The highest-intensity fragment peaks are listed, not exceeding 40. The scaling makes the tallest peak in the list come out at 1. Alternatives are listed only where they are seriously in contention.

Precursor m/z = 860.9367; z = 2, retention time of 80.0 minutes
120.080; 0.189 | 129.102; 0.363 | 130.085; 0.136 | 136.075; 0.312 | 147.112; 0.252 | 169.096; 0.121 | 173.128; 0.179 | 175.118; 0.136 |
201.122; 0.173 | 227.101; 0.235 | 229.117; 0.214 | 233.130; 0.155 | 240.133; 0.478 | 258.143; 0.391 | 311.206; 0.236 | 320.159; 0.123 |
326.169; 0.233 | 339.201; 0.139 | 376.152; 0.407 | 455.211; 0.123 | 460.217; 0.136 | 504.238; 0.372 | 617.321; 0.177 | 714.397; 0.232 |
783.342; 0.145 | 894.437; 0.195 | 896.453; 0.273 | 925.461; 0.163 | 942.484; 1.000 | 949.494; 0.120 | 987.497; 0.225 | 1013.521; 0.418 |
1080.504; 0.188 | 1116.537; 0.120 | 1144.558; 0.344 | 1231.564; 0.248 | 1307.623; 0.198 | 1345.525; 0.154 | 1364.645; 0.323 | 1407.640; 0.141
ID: VGTVGYMAPEVINNEK - confident
PTMs: none
Formula: C75H121N19O25S
Monoisotopic mass: 1719.8502 Da
Mass error: +5.0 ppm
Share of listed intensity explained: 65%
Backbone bonds with an ion: 9 of 15
Protein: G protein-coupled receptor kinase (grk5l, A0A671VSG5)
Residues: 337-352
Species: Sparus aurata
Order not fixed by the main ion series: V1-T3, P9-V11, N13-E15
Interpreted peaks:
a2 129.102
y1-NH3 130.085
Imm-Y 136.075
y1 147.112
int AP 169.096
int TV-CO 173.128
int TV 201.122
int PE 227.101
int EV 229.117
b3-H2O 240.133
b3 258.143
int VGY 320.159
int PEV 326.169
b4-H2O 339.201
y4 504.238
y5 617.321
y8-NH3 925.461
y8 942.484
y9 1013.521
y10 1144.558
y11 1307.623
y12 1364.645

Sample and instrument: The sample was obtained from Sparus aurata. Experimental condition: material: skin mucus; treatment: hypoxia. Protease: trypsin. Instrument: Q Exactive.